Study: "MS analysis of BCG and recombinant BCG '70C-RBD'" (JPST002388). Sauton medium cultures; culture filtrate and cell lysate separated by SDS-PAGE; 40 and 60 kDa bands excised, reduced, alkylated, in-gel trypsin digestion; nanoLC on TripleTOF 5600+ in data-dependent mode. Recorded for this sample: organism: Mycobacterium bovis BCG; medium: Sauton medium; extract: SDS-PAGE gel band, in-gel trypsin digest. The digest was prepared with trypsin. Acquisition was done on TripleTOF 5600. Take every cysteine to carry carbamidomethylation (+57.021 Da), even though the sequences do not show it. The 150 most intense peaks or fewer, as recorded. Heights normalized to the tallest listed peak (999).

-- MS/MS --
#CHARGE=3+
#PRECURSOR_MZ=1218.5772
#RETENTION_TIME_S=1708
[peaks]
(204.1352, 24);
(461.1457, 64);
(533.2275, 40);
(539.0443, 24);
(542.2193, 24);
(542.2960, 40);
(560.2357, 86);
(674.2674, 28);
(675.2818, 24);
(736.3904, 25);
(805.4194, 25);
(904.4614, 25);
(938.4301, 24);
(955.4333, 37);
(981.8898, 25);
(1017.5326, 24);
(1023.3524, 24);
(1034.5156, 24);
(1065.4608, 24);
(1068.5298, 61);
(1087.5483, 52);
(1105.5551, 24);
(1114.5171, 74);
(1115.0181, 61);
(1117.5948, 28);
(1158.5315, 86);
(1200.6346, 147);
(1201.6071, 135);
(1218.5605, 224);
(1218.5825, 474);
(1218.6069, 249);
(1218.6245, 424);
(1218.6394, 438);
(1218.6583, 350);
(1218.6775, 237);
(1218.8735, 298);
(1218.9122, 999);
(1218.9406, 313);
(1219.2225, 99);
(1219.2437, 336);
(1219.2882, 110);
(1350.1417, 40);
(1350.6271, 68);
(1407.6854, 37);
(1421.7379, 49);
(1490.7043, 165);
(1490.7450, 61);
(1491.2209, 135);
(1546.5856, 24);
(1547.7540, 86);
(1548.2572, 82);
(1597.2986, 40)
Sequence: DETDVNPAILSALSPNADENHDFFSGSGSSYVIGK (prob. 0.60) / something unlisted (prob. 0.40)
Labelled peaks:
204.14	y(2)
461.15	b(4)
542.22	b(5)-H2O
674.27	b(6)
736.39	y(7)-NH3
938.43	b(9)-NH3
955.43	b(9)
1068.53	b(10)
1114.52	y(21)(2+)
1115.02	y(21)(2+) 13C
1218.58	parent(3+)
1350.14	y(26)(2+)
1350.63	b(25)(2+)
1490.70	y(29)(2+)
1547.75	y(30)(2+)
1548.26	y(30)(2+) 13C
1597.30	y(31)(2+)